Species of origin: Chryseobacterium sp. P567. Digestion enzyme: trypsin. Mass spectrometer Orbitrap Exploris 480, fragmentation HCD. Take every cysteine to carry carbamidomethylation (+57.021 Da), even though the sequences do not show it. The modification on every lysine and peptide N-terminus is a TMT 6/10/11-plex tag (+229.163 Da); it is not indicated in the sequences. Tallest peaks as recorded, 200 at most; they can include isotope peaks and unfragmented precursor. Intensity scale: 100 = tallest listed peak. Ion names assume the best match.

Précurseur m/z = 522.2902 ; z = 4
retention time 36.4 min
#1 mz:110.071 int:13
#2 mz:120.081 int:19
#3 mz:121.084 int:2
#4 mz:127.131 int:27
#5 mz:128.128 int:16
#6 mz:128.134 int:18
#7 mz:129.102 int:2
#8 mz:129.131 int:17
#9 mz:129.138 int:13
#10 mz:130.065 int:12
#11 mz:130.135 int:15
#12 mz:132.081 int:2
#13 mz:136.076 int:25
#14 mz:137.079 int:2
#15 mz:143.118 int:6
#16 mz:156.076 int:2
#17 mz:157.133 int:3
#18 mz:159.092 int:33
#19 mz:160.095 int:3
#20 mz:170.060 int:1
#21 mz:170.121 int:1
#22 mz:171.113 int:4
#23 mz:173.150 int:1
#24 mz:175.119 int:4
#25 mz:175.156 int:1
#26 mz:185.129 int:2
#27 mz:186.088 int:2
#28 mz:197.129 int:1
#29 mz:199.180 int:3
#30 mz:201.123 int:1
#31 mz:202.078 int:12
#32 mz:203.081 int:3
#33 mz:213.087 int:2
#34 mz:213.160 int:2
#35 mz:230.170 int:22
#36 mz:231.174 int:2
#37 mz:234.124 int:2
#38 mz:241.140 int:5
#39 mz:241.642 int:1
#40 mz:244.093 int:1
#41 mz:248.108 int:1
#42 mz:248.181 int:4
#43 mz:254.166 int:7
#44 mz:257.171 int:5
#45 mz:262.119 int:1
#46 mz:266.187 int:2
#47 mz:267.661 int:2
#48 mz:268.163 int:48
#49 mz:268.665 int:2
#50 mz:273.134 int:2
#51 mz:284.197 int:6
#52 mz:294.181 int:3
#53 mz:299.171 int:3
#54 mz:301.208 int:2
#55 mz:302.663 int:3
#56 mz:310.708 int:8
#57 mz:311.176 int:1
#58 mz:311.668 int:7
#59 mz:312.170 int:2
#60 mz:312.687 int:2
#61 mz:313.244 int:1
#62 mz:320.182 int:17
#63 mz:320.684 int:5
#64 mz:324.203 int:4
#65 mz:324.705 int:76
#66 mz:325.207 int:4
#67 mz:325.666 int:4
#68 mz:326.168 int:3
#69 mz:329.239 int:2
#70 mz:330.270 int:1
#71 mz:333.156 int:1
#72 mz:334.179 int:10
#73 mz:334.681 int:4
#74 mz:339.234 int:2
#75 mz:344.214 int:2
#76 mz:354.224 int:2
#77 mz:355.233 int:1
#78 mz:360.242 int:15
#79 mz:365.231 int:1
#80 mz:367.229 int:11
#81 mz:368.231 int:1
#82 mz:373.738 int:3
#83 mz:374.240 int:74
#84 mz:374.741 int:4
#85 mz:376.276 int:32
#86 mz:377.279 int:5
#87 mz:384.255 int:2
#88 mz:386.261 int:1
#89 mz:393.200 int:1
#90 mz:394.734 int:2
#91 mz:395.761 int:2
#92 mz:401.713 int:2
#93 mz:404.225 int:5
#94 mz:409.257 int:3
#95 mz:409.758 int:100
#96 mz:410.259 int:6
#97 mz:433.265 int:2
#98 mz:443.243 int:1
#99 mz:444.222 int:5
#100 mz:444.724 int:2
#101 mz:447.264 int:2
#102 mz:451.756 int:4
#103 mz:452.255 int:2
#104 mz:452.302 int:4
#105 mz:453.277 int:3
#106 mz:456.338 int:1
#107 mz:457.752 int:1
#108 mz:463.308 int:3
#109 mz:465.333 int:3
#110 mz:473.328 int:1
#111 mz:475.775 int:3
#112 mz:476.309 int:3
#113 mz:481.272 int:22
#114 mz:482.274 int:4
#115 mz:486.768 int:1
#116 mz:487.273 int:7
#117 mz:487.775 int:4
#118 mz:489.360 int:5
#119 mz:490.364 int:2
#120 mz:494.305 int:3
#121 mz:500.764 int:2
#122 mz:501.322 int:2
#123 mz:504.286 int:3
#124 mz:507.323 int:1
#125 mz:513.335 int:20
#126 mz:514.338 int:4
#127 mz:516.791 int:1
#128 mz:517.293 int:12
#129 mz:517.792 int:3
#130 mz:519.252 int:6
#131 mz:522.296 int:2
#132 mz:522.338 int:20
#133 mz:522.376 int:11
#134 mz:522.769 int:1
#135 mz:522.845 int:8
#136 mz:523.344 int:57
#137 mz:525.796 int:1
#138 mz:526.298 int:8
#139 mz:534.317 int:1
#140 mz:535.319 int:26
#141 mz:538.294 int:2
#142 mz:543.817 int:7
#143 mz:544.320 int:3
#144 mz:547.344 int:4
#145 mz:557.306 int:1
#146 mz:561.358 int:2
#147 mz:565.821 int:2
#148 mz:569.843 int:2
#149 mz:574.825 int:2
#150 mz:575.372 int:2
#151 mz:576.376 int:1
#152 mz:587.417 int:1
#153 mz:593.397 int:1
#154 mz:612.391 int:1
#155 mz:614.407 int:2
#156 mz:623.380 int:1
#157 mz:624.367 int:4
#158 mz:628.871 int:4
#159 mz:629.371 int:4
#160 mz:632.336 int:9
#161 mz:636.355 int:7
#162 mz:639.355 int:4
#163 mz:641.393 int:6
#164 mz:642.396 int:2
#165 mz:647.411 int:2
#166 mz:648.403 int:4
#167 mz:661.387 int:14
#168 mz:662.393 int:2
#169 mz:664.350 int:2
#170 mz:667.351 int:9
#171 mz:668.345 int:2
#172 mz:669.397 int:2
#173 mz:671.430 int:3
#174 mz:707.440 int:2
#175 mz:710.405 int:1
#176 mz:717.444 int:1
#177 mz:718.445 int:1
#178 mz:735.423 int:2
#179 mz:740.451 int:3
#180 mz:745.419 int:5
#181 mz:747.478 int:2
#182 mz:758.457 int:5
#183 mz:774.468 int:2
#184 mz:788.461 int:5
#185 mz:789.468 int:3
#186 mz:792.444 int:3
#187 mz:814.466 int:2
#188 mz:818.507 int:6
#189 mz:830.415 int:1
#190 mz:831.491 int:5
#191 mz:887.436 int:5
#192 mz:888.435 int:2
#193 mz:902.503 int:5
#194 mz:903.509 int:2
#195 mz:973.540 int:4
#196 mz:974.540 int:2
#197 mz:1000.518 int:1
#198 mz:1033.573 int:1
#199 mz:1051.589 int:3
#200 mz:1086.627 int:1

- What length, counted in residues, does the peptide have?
  13 residues in total.

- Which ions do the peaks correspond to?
  376.276 y1, 513.335 y2, 257.171 y2^2+, 641.393 y3, 788.461 y4, 394.734 y4^2+, 902.503 y5, 451.756 y5^2+, 973.540 y6, 487.273 y6^2+, 1086.627 y7, 543.817 y7^2+, 628.871 y9^2+, 710.405 y10^2+, 367.229 b1, 481.272 b2, 241.140 b2^2+, 667.351 b3, 334.179 b3^2+, 830.415 b4, 887.436 b5, 444.222 b5^2+, 1000.518 b6, 500.764 b6^2+, 557.306 b7^2+, 623.380 y3-18, 624.367 y3-17, 312.687 y3-17^2+, 443.243 y5-17^2+, 325.666 b3-17^2+, 339.234 a1, 453.277 a2, 639.355 a3, 284.197 GIL internal, 299.171 LAN internal, 333.156 ANF internal, 355.233 GILA internal, 110.071 immonium H, 120.081 immonium F, 136.076 immonium Y, 159.092 immonium W, 230.170 whole tag, 127.131 reporter ion, 128.128 reporter ion, 128.134 reporter ion, 129.131 reporter ion, 129.138 reporter ion, 130.135 reporter ion, 121.084 immonium F isotope, 137.079 immonium Y isotope, 160.095 immonium W isotope, 231.174 whole tag isotope, 241.642 b2^2+ isotope, 326.168 b3-17^2+ isotope, 334.681 b3^2+ isotope, 368.231 b1 isotope, 377.279 y1 isotope, 444.724 b5^2+ isotope, 452.255 y5^2+ isotope, 482.274 b2 isotope, 487.775 y6^2+ isotope, 514.338 y2 isotope, 544.320 y7^2+ isotope, 629.371 y9^2+ isotope, 642.396 y3 isotope, 789.468 y4 isotope, 888.435 b5 isotope, 903.509 y5 isotope, 974.540 y6 isotope

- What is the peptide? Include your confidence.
  HNWYGILANFQHK
Posterior probability: 99%

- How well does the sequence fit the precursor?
  The m/z calculates to 522.2901, so the error is +0.1 ppm.